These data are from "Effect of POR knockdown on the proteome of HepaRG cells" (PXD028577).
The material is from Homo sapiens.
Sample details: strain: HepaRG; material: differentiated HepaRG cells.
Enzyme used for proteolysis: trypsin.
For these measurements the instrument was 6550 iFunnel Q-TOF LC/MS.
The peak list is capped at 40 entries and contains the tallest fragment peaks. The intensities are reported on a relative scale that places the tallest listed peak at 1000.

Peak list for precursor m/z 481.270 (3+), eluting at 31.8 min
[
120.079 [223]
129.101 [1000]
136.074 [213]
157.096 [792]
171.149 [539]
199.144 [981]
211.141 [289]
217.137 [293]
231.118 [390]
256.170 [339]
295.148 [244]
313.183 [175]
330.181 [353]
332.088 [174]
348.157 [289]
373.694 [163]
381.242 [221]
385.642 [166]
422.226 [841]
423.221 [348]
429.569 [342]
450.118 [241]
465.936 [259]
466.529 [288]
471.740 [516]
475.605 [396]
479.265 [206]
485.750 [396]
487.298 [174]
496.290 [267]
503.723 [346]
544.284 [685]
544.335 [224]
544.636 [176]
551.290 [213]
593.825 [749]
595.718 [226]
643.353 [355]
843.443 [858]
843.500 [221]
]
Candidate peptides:
1) GVVVMIPSYALHR: 0.99
Formula: C66H108N18O16S; Matched intensity: 59%; Bond coverage: 7 of 12; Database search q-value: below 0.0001; Precursor neutral mass: 1440.788 Da; Order taken from the database: G1-V2, M5-I6, A10-R13
Fragment assignments: 129.101 -> a2 | 136.074 -> imm Y | 157.096 -> b2 | 171.149 -> int. VV-28 | 199.144 -> int. VV | 211.141 -> int. IP | 256.170 -> b3 | 295.148 -> y2-17 | 330.181 -> y5^2 | 373.694 -> y6^2 | 422.226 -> y7^2 | 479.265 -> y4-17 | 496.290 -> y4 | 544.284 -> y9^2 | 593.825 -> y10^2 | 643.353 -> y11^2 | 843.443 -> y7